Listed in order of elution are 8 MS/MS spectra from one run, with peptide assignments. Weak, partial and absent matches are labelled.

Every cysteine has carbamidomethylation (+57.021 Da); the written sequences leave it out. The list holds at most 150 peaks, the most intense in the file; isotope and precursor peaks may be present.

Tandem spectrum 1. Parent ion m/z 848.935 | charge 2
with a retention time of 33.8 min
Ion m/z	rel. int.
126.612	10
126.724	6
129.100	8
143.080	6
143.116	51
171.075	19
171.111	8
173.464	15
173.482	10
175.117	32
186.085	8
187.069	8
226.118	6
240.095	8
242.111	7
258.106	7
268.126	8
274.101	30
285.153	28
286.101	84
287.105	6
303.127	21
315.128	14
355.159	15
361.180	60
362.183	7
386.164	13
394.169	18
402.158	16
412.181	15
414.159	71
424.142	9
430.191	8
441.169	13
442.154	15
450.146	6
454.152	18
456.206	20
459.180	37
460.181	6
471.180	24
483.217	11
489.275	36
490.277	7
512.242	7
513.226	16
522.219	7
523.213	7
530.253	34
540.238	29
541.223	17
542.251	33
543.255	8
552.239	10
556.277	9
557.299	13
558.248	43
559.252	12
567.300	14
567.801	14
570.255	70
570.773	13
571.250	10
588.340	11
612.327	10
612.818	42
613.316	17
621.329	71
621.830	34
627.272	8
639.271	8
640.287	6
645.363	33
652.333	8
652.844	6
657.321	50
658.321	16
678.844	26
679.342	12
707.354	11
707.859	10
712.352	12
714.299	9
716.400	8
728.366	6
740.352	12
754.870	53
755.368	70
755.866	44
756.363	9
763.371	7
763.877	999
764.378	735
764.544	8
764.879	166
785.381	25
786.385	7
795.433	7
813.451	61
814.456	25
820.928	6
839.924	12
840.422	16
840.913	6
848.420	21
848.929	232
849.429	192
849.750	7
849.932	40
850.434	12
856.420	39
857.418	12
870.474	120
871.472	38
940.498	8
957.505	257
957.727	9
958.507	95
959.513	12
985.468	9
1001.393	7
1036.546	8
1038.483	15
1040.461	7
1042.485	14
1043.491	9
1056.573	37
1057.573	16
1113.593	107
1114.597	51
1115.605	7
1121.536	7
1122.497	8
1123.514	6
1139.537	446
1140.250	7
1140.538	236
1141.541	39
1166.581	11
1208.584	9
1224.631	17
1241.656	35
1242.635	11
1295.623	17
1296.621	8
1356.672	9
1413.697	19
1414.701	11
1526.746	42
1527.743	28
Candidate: GIP[Oxidation]GDQGVSGPAGVKGER
Posterior probability: 0.90
Theoretical neutral mass: 1695.8540 Da
Intensity explained: 70%
Taxon: Labeo rohita
Labelled peaks:
763.877,y16++
764.378,y16++ isotope
957.505,y10
848.929,precursor++
849.429,precursor++ isotope
764.879,y16++ 2nd isotope
870.474,y9
1113.593,y12
958.507,y10 isotope
286.101,P[Oxidation]GD internal
621.329,y13++
414.159,P[Oxidation]GDQ internal
755.368,y16-NH3++
813.451,y8
361.180,y3
754.870,y16-H2O++
143.116,a2
1114.597,y12 isotope
755.866,y16-NH3++ isotope
612.818,y13-NH3++
1526.746,y16
849.932,precursor++ 2nd isotope
871.472,y9 isotope
1056.573,y11
489.275,y4
1241.656,y13
621.830,y13++ isotope
645.363,y6
175.117,y1
1527.743,y16 isotope
285.153,QGV internal
678.844,y14++
814.456,y8 isotope
471.180,P[Oxidation]GDQG internal
456.206,b5
171.075,P[Oxidation]G internal
1413.697,y15
613.316,y13-NH3++ isotope
1224.631,y13-NH3
840.422,precursor-NH3++
1057.573,y11 isotope
557.299,y12++
959.513,y10 2nd isotope
839.924,precursor-H2O++
740.352,b8
850.434,precursor++ 3rd isotope
679.342,y14++ isotope
707.354,y15++
588.340,y5
1414.701,y15 isotope
707.859,y15++ isotope
612.327,y13-H2O++
1356.672,y14
756.363,y16-NH3++ 2nd isotope
1208.584,b14
187.069,GE internal
171.111,b2
186.085,QG internal
716.400,y7
362.183,y3 isotope
1115.605,y12 2nd isotope
490.277,y4 isotope
242.111,SGP internal
226.118,GPA internal
143.080,P[Oxidation]G-CO internal
287.105,P[Oxidation]GD internal isotope

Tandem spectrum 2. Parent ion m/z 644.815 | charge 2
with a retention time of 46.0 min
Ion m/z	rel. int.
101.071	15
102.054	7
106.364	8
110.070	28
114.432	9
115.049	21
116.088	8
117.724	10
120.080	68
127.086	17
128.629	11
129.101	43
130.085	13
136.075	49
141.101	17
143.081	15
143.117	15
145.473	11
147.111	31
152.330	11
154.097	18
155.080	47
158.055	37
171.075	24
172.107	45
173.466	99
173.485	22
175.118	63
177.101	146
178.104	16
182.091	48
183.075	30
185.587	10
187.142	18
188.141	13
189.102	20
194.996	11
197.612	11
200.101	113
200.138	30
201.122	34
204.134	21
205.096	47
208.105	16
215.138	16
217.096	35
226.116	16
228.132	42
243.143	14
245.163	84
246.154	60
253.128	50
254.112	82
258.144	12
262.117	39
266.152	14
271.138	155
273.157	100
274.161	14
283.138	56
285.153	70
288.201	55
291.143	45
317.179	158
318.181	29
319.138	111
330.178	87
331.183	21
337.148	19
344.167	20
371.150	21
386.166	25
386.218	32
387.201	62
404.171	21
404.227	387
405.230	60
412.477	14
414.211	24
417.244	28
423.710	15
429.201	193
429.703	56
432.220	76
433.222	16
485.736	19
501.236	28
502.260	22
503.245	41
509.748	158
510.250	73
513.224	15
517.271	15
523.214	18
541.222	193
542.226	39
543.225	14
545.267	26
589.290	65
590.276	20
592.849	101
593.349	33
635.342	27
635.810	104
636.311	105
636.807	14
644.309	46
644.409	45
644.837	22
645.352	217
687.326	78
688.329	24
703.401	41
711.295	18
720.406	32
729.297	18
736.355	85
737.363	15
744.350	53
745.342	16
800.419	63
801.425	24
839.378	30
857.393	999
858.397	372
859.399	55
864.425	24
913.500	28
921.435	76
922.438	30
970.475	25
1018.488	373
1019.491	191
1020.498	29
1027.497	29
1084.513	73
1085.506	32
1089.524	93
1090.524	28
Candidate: GFGGLP[Oxidation]GPSGEP[Oxidation]GK
Posterior probability: 0.90
Theoretical neutral mass: 1287.6095 Da
Intensity explained: 46%
Labelled peaks:
857.393,y9
404.227,a5
858.397,y9 isotope
429.201,y9++
541.222,P[Oxidation]GPSGE internal
317.179,y3
177.101,a2
319.138,b4
687.326,y7
432.220,b5
1084.513,y12
120.080,immonium F
405.230,a5 isotope
429.703,y9++ isotope
859.399,y9 2nd isotope
744.350,y8
205.096,b2
291.143,a4
129.101,y1-H2O
228.132,GGL internal
503.245,y5
262.117,b3
542.226,P[Oxidation]GPSGE internal isotope
1085.506,y12 isotope
147.111,y1
839.378,y9-H2O
1027.497,y11
318.181,y3 isotope
545.267,b6
970.475,y10
688.329,y7 isotope
414.211,b5-H2O
204.134,y2
590.276,y6
344.167,y7++
178.104,a2 isotope
433.222,b5 isotope
517.271,a6
543.225,P[Oxidation]GPSGE internal 2nd isotope
130.085,y1-NH3
102.054,immonium E

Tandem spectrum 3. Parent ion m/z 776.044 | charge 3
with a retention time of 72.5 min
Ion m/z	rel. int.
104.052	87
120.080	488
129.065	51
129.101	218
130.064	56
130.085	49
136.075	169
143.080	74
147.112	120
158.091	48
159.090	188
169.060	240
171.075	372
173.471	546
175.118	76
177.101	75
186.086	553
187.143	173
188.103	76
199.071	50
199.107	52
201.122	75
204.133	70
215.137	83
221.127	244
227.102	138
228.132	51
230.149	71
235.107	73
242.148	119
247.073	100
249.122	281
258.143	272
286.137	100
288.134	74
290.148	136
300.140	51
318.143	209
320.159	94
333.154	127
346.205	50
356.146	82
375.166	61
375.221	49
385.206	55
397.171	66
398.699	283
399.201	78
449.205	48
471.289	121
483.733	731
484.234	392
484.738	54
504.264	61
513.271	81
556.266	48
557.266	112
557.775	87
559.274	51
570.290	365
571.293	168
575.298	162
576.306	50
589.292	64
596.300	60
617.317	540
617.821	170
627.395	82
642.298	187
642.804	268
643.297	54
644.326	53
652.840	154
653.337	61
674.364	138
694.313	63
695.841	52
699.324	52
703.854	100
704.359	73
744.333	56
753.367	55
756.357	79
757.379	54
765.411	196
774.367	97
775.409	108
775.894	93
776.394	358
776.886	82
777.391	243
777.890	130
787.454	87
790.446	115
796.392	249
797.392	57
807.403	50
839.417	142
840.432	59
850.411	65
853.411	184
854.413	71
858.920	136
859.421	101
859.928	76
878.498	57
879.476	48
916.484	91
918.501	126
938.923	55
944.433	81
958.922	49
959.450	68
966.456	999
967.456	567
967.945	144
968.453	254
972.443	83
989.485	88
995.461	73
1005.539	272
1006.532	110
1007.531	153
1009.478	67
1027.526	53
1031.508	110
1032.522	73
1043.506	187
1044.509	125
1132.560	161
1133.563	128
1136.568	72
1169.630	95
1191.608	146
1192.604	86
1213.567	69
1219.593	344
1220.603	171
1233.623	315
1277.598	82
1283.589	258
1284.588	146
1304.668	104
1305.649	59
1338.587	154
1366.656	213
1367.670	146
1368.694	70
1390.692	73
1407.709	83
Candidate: GFP[Oxidation]GLTGQP[Oxidation]GVP[Oxidation]GFP[Oxidation]GPEGPSGPR
Posterior probability: 0.70
Labelled peaks:
966.456,y10
483.733,y10++
967.456,y10 isotope
120.080,immonium F
484.234,y10++ isotope
570.290,y6
398.699,y8++
642.804,y13++ isotope
1283.589,y13
968.453,y20-NH3++ isotope
796.392,y8
318.143,b3
642.298,y13++
1043.506,b11
853.411,y9
571.293,y6 isotope
1284.588,y13 isotope
967.945,y20-NH3++
290.148,a3
1044.509,b11 isotope
557.266,y11++
774.367,b8
944.433,b10
513.271,y5
756.357,b8-H2O
399.201,y8++ isotope
175.118,y1
177.101,a2
854.413,y9 isotope
1213.567,b13
397.171,P[Oxidation]GPE internal
589.292,b6
375.166,b4
797.392,y8 isotope
385.206,P[Oxidation]GLT internal
484.738,y10++ 2nd isotope
699.324,y7
158.091,y1-NH3

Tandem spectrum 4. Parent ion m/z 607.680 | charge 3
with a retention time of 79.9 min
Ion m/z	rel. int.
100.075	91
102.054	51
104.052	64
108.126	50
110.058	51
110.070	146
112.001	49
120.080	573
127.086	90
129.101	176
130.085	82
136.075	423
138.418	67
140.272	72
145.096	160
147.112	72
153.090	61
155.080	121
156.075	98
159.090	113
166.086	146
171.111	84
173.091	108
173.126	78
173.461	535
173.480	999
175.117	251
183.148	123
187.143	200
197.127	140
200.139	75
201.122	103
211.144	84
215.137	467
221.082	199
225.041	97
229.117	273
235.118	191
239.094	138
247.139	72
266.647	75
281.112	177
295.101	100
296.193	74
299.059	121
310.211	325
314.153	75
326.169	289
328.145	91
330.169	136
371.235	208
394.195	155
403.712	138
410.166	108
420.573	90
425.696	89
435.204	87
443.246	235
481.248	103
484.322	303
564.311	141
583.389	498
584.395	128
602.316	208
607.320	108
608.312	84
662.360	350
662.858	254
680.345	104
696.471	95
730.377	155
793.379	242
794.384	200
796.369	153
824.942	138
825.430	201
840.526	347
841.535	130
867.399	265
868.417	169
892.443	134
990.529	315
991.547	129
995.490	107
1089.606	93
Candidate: LSHSWGQALGSLVLPVR via the M+1 peak
Posterior probability: 0.99
Theoretical neutral mass: 1819.0105 Da
Intensity explained: 20%
Labelled peaks:
583.389,y5
840.526,y8
484.322,y4
867.399,b8
175.117,y1
371.235,y3
796.369,b7
110.070,immonium H
841.535,y8 isotope
584.395,y5 isotope
159.090,immonium W
201.122,b2
696.471,y6
425.696,b8-NH3++
173.126,a2

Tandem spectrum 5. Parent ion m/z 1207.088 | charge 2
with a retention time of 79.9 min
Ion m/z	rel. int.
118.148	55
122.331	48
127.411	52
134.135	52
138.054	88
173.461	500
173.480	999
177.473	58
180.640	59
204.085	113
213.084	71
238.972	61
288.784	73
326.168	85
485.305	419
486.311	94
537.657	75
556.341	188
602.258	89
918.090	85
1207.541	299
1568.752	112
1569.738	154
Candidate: ETLEELEGSTTSTTETFAPGIAK via the M+1 peak
Posterior probability: 0.60
Labelled peaks:
485.305,y5
556.341,y6
1568.752,y16
486.311,y5 isotope
602.258,b5
326.168,b3-H2O
213.084,b2-H2O

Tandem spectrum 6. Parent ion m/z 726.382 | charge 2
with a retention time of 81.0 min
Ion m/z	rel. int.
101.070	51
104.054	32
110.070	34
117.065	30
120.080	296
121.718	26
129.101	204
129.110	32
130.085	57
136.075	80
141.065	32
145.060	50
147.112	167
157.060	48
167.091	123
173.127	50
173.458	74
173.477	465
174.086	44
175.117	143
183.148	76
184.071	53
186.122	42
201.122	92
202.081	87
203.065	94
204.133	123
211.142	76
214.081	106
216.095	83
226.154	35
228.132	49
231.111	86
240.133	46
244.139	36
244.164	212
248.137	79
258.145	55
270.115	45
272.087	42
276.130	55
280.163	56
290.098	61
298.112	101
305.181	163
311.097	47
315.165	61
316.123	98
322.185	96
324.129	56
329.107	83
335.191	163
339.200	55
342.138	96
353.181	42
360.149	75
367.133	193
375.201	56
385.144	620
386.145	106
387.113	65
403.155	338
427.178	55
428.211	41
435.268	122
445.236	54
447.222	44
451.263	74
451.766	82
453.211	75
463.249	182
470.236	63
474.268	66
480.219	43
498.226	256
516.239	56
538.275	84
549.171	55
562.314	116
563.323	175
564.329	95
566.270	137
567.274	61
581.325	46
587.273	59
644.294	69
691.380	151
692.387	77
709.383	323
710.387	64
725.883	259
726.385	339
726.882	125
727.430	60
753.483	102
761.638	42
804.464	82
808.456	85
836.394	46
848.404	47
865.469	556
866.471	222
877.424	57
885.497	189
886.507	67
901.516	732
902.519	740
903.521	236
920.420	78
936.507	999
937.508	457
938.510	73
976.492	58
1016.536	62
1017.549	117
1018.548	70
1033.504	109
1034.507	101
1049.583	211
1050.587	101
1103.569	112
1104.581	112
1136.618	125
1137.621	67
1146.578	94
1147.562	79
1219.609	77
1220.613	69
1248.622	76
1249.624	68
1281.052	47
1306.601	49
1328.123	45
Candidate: [Carbamyl]-GTNSIAGVFVQSTK
Posterior probability: 0.85
Theoretical neutral mass: 1450.7416 Da
Intensity explained: 41%
Labelled peaks:
936.507,y9
385.144,b4-H2O
865.469,y8
937.508,y9 isotope
403.155,b4
709.383,y6
120.080,immonium F
498.226,b5-H2O
866.471,y8 isotope
1049.583,y10
129.101,y1-H2O
463.249,y4
147.112,y1
335.191,y3
1136.618,y11
562.314,y5
386.145,b4-H2O isotope
298.112,b3-H2O
1050.587,y10 isotope
316.123,b3
202.081,b2
808.456,y7
938.510,y9 2nd isotope
644.294,b7
1137.621,y11 isotope
474.268,VFVQ internal
710.387,y6 isotope
315.165,NSI internal
587.273,b6
130.085,y1-NH3
375.201,FVQ internal
516.239,b5
445.236,y4-H2O
184.071,b2-H2O
101.070,immonium Q
228.132,AGV internal
174.086,a2

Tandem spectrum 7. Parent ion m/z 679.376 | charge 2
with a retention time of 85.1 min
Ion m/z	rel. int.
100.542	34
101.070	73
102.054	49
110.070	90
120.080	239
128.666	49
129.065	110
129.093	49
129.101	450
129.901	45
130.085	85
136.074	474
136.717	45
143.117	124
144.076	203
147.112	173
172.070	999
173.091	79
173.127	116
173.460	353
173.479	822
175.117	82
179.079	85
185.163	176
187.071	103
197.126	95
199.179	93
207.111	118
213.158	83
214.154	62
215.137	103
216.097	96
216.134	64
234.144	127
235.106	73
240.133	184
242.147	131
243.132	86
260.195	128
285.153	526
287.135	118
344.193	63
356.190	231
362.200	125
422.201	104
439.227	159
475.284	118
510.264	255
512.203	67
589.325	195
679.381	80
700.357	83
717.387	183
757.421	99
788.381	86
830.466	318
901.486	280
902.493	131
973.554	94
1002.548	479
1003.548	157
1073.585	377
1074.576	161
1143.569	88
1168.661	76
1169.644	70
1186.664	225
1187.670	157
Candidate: [Carbamyl]-QIATALQNLQSK
Posterior probability: 0.90
Theoretical neutral mass: 1356.7361 Da
Intensity explained: 54%
Labelled peaks:
172.070,b1
285.153,b2
1002.548,y9
129.101,y1-H2O
1073.585,y10
830.466,y7
510.264,b5-H2O
356.190,b3
1186.664,y11
144.076,a1
589.325,y5
717.387,y6
147.112,y1
439.227,b4-H2O
1187.670,y11 isotope
1003.548,y9 isotope
242.147,LQ internal
234.144,y2
362.200,y3
475.284,y4
216.097,QS internal
130.085,y1-NH3
700.357,y6-NH3
173.091,AT internal
1168.661,y11-H2O
101.070,immonium Q
1169.644,y11-NH3
216.134,y2-H2O
344.193,y3-H2O
214.154,LQ-CO internal

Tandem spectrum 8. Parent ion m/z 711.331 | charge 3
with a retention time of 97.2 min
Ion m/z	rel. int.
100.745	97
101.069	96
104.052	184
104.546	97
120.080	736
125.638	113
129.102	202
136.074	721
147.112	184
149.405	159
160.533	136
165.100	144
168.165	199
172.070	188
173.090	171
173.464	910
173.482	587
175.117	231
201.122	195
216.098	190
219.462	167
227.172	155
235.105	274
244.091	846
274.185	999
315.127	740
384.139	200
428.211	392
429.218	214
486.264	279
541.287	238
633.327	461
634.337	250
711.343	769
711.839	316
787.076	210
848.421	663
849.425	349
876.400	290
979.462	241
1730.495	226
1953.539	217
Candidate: DQALITMESYMSQFPDVR via the M+1 peak
Posterior probability: 0.99
Theoretical neutral mass: 2129.9762 Da
Intensity explained: 55%
Labelled peaks:
274.185,y2
244.091,b2
315.127,b3
120.080,immonium F
136.074,immonium Y
848.421,y7
633.327,y5
428.211,b4
849.425,y7 isotope
486.264,y4
979.462,y8
541.287,b5
175.117,y1
429.218,b4 isotope
216.098,a2
104.052,immonium M
227.172,LI internal
101.069,immonium Q

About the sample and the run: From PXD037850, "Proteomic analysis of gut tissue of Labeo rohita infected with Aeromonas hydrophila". The sample was obtained from Labeo rohita. Conditions of this sample: material: intestine tissue; treatment: vehicle (PBS injection); time: 48 hours post infection. Enzyme used for proteolysis: trypsin. Precursors were fragmented using HCD; instrument: Orbitrap Fusion.